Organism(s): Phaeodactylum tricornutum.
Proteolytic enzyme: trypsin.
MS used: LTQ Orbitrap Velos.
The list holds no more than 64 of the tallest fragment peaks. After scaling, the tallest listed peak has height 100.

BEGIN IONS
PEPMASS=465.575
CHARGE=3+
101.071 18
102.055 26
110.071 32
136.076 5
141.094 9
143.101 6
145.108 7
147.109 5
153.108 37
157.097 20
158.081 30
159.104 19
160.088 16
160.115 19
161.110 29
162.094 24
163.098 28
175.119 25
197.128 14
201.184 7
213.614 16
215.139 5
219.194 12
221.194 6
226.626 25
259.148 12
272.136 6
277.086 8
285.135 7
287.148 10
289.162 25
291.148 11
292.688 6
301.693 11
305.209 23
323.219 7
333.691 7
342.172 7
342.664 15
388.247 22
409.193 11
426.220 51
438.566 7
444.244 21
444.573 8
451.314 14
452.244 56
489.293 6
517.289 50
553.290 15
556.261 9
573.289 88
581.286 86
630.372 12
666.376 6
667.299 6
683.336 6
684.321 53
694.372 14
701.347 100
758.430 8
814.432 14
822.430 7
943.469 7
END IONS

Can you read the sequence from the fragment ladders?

From precursor m/z 465.575 and charge 3+, the neutral mass comes to 1393.703 Da.

Beginning at water plus a proton (19.018), read the y ions from the C-terminus:
y1 175.119: +156.101 = R
y2 289.162: +114.043 = N
y3 426.220: +137.058 = H
y4 573.289: +147.069 = F
y5 701.347: +128.058 = Q
y6 814.432: +113.085 = L/I
y7 943.469: +129.037 = E
MH+ exceeds the last y ion by 451.24, corresponding to M(+15.99) with the terminal +304.21

b ladder from the N-terminus, baseline proton = 1.007:
b1 452.244: +451.237 = M(+15.99) with the terminal +304.21
b2 581.286: +129.042 = E
b3 694.372: +113.086 = L/I
b4 822.430: +128.058 = Q

Peptide: [iTRAQ8plex]-M[Oxidation]EIQFHNR | calculated mass: 1393.708 Da. The steps do not tell L from I, so the letters chosen there are not shown by the ladders.

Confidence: 99%
Peaks accounted for: 175.119 is y1; 289.162 is y2; 426.220 is y3; 213.614 is y3++; 573.289 is y4; 287.148 is y4++; 701.347 is y5; 814.432 is y6; 943.469 is y7; 452.244 is b1; 581.286 is b2; 694.372 is b3; 822.430 is b4; 272.136 is y2-NH3; 409.193 is y3-NH3; 556.261 is y4-NH3; 684.321 is y5-NH3; 342.664 is y5-NH3++; 517.289 is b2-CH4SO; 630.372 is b3-CH4SO; 758.430 is b4-CH4SO; 553.290 is a2; 666.376 is a3; 444.244 is parent-CH4SO+++; 285.135 is internal FH; 101.071 is immonium Q; 102.055 is immonium E; 110.071 is immonium H